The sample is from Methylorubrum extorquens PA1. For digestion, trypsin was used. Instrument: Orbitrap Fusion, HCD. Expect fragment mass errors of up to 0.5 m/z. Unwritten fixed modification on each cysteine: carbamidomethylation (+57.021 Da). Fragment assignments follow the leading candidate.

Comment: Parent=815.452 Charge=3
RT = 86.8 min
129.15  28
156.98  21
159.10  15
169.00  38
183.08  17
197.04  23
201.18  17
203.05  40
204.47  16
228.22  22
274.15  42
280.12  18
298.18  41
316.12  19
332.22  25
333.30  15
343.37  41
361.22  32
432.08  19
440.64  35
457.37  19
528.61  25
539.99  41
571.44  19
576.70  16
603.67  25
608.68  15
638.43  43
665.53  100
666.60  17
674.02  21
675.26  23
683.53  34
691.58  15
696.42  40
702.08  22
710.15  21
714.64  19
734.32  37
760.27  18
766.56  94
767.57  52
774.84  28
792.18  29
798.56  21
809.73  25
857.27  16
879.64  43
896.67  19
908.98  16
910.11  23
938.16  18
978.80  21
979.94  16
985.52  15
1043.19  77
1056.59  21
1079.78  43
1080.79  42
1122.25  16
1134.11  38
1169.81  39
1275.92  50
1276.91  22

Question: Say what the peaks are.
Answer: 203.05 -> b2 | 274.15 -> b3 | 332.22 -> y4 | 361.22 -> b4 | 440.64 -> y9++ | 571.44 -> b6 | 638.43 -> y13++ | 665.53 -> y7 | 666.60 -> y7 iso1 | 683.53 -> b14++ | 734.32 -> b15++ | 766.56 -> y8 | 767.57 -> y8 iso1 | 809.73 -> p-H2O+++ | 879.64 -> y9 | 910.11 -> b19-H2O++ | 978.80 -> y10 | 979.94 -> y10 iso1 | 1056.59 -> b11 | 1079.78 -> y11 | 1169.81 -> b12 | 1275.92 -> y13 | 1276.91 -> y13 iso1

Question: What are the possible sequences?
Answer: SDASPLAASQKIPVTVLTGYLGAGK 0.99

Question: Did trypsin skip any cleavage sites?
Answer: The enzyme failed to cut after K11, giving a count of 1.

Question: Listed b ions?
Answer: b2, b3, b4, b6, b11, b12, b14 and b15.